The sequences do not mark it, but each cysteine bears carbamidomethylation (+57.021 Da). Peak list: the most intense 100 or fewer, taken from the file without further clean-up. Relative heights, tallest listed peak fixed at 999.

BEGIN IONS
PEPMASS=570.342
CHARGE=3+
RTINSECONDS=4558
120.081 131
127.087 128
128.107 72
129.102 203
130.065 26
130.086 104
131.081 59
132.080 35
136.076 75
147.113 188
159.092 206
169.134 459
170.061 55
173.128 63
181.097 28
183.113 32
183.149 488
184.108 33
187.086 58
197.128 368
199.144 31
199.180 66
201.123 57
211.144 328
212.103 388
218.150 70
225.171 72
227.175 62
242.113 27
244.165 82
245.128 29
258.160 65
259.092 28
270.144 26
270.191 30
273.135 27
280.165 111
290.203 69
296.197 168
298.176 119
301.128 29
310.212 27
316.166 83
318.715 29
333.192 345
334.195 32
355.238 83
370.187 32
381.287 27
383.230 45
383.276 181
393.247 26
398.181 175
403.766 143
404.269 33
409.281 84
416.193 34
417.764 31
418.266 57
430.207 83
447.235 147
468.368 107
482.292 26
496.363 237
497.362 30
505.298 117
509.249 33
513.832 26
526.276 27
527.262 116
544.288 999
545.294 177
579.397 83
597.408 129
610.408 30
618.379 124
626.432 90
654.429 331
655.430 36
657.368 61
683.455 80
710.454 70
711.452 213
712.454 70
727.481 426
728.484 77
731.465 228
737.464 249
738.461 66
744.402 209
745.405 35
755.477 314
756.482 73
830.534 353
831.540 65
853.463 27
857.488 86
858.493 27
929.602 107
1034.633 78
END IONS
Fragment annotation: b2-NH3^2+ 127.087; y1-H2O 129.102; y1-NH3 130.086; y1 147.113; imm. W 159.092; b2 270.191; PLS-H2O internal 280.165; b5-H2O^2+ 290.203; PLS internal 298.176; y2-NH3 316.166; b6-H2O^2+ 318.715; y2 333.192; y2 13C 334.195; b3 383.276; PNW internal 398.181; b8-H2O^2+ 417.764; y3-NH3 430.207; y3 447.235; a4 468.368; b4 496.363; b4 13C 497.362; y4-H2O 526.276; y4-NH3 527.262; y4 544.288; y4 13C 545.294; b5-H2O 579.397; b5 597.408; a6 626.432; b6 654.429; b6 13C 655.430; y5 657.368; a7 727.481; a7 13C 728.484; b7-H2O 737.464; b7-H2O 13C 738.461; y6 744.402; y6 13C 745.405; b7 755.477; b7 13C 756.482; y7 857.488; y7 13C 858.493; b10-H2O 1034.633
Peptide: RILLTGTPLSIPNWK [almost certain]
Modified residues: none
Calculated mass: 1708.0036 Da
Organism: Treponema denticola
Neutral mass: 1708.004 Da
Residues whose order the peaks leave open: R1-I2
Apparently also in the isolation window: IPVVILSSIAK (2+, m/z 570.37): b2 211.144; y2 218.150; b3 310.212; b4 409.281; y4 418.266; y5 505.298; y6 618.379; y7 731.465; y8 830.534; y9 929.602

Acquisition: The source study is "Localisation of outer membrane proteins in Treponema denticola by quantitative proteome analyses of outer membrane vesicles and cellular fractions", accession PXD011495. organism=Treponema denticola ATCC 35405. Sample conditions: strain: ATCC 35405. Proteolysis was carried out with trypsin. Note that the instrument was Q Exactive.